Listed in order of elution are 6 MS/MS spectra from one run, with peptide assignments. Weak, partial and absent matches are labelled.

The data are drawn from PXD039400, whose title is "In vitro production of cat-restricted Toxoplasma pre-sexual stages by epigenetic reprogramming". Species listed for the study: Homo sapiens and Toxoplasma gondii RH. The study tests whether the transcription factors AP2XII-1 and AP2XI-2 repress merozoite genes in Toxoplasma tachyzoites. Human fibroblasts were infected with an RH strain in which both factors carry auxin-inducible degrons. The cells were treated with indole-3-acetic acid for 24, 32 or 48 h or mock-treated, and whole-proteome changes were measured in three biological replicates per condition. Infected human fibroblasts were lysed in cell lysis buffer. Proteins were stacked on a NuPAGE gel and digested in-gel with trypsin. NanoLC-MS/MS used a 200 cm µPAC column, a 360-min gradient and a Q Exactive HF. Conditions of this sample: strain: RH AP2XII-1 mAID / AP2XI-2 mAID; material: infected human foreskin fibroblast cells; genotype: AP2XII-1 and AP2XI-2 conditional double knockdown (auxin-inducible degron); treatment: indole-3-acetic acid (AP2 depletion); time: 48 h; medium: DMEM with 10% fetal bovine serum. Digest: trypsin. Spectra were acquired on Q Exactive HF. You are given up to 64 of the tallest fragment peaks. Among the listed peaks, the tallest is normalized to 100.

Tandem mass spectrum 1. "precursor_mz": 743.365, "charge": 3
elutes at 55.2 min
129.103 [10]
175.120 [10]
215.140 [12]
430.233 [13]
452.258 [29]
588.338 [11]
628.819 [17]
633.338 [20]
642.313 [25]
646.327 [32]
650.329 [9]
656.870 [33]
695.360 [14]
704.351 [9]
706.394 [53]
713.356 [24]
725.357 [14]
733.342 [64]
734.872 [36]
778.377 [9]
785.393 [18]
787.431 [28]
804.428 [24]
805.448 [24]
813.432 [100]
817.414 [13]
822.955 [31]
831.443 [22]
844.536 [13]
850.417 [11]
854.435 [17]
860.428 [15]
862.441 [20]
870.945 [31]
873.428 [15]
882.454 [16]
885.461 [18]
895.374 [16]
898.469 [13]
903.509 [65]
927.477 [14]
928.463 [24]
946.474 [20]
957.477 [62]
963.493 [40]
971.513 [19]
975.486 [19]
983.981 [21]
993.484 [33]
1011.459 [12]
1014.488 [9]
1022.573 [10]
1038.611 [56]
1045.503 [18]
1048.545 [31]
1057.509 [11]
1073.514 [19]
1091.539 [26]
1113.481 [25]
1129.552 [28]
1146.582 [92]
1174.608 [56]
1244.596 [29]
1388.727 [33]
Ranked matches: {"LEEDDPTDHHGHVTSVAVLR via the M+1 peak": "probable, 90%"}
Assigned peaks: 813.432: y15++; 1038.611: y10+; 656.870: y12++; 870.945: y16++; 804.428: y15-H2O++; 928.463: y17++; 983.981: y18-H2O++; 862.441: y16-NH3++; 844.536: y8+; 215.140: a2+; 1057.509: y19++; 588.338: y11++; 175.120: y1+

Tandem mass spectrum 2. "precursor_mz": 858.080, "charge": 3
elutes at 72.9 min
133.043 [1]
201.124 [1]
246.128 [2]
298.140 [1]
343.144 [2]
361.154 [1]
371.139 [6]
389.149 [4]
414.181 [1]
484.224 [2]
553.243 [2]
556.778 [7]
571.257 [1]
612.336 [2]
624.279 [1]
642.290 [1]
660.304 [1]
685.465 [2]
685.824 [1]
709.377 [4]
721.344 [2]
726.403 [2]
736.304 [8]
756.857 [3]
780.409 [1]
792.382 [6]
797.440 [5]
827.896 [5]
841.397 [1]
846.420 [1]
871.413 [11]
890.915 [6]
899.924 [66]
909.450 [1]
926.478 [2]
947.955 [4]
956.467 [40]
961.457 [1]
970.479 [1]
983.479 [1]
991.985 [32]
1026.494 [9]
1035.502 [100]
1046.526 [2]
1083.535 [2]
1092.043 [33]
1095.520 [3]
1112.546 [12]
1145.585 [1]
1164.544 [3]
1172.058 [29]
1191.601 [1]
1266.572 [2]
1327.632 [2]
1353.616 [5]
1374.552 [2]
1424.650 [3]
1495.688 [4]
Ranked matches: {"EVC(+57.02)ISAIGSAAAASGNGEEAPSNRPR via the M+1 peak": "secure, 99%"}
Assigned peaks: 1035.502: y22++; 899.924: y19++; 956.467: y20++; 1092.043: y23++; 991.985: y21++; 1172.058: y24++; 1112.546: y10+; 871.413: y18++; 1026.494: y22-H2O++; 556.778: y10++; 371.139: b3-H2O+; 792.382: y16++; 890.915: y19-H2O++; 827.896: y17++; 1353.616: y13-NH3+; 797.440: y7+; 947.955: y20-NH3++; 709.377: y6-NH3+; 1495.688: y15-NH3+; 389.149: b3+; 756.857: y15++; 1095.520: y10-NH3+; 1424.650: y14-NH3+; 1083.535: y23-NH3++; 726.403: y6+; 926.478: y8+; 1327.632: b15-H2O+; 1266.572: y12-NH3+; 721.344: y14++; 484.224: b4-H2O+; 780.409: y7-NH3+; 983.479: y21-NH3++; 201.124: a2+; 571.257: b5-H2O+; 361.154: a3+; 685.824: y13++; 642.290: b6-H2O+; 909.450: y8-NH3+; 133.043: Imm-C(cam); 660.304: b6+; 298.140: int(EAP)

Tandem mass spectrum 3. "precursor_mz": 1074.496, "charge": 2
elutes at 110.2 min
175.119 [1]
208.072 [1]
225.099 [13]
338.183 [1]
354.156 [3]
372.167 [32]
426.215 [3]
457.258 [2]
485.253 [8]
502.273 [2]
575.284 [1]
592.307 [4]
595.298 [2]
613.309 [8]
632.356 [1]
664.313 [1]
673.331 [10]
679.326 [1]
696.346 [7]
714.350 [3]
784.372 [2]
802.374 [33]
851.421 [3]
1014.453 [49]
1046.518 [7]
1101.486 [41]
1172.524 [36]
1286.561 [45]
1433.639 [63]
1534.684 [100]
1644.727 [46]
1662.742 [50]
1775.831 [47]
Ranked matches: {"SHFLQTFNASPDETAYYR via the M+1 peak": "secure, 99%"}
Assigned peaks: 1534.684: y13+; 1433.639: y12+; 1662.742: y14+; 1014.453: y8+; 1775.831: y15+; 1644.727: y14-H2O+; 1286.561: y11+; 1101.486: y9+; 1172.524: y10+; 802.374: y6+; 372.167: b3+; 225.099: b2+; 673.331: y5+; 485.253: b4+; 613.309: b5+; 696.346: b6-H2O+; 354.156: b3-H2O+; 595.298: b5-H2O+; 457.258: a4+; 664.313: b12-H2O++; 175.119: y1+; 338.183: y2+

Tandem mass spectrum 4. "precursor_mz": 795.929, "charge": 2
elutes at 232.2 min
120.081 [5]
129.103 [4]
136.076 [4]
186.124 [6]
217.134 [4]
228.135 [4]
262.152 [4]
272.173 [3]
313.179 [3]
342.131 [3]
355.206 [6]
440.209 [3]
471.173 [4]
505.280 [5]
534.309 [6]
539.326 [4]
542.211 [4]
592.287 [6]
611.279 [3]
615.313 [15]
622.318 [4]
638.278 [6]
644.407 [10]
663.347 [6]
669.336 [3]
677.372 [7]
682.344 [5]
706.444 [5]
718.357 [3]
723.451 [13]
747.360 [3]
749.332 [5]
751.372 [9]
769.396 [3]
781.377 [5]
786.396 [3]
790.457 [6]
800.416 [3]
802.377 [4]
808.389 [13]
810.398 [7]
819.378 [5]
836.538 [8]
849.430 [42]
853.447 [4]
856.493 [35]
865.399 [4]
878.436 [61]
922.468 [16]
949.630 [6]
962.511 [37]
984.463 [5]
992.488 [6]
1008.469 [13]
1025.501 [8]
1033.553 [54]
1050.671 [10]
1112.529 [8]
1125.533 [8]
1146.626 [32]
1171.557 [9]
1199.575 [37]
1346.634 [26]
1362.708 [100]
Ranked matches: {"VQSELAIWEYVPR via the M+1 peak": "secure, 99%"}
Assigned peaks: 1362.708: y11+; 1033.553: y8+; 849.430: y6+; 962.511: y7+; 1146.626: y9+; 663.347: y5+; 534.309: y4+; 136.076: Imm-Y; 228.135: b2+; 272.173: y2+

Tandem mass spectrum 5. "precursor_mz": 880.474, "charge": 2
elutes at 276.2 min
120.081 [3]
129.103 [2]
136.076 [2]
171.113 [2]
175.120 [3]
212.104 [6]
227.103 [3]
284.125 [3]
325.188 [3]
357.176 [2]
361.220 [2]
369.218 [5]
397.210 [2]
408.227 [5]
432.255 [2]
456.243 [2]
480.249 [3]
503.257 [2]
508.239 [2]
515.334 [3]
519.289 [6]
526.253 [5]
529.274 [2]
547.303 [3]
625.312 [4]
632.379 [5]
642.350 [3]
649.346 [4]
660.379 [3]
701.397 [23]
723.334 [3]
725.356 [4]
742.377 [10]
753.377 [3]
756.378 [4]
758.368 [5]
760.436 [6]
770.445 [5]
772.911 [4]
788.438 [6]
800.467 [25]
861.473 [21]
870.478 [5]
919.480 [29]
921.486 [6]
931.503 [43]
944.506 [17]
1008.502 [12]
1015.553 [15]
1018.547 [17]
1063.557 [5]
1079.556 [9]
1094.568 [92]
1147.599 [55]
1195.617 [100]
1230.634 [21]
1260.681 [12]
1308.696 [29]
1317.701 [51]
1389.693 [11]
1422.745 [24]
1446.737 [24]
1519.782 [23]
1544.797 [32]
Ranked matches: {"TLPEGIEVMQLWSVR via the M+2 peak": "secure, 99%"}
Assigned peaks: 1147.599: y9+; 1317.701: y11+; 919.480: y7+; 1446.737: y12+; 1018.547: y8+; 1260.681: y10+; 788.438: y6+; 526.253: int(PEGIE); 770.445: y6-H2O+; 870.478: precursor-H2O++; 284.125: int(PEG); 547.303: y4+; 480.249: b5-H2O+; 660.379: y5+; 175.120: y1+; 397.210: int(LPEG); 361.220: y3+

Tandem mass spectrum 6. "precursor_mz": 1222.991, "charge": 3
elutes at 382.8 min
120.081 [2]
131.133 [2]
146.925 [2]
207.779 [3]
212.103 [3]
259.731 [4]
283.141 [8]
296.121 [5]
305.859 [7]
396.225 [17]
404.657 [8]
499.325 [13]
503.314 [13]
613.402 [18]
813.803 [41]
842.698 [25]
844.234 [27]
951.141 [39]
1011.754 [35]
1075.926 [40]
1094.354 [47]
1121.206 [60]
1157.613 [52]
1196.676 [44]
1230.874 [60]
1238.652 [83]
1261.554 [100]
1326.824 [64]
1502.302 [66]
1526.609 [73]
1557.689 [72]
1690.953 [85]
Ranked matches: {"NPAIPQNPLPFIAASTC(+57.02)LAPSPEPFQFLFPLAAK via the M+2 peak": "outside chance, 30%"}
Assigned peaks: 1238.652: y23++; 396.225: b4+; 499.325: y5+; 283.141: b3+; 212.103: b2+; 120.081: Imm-F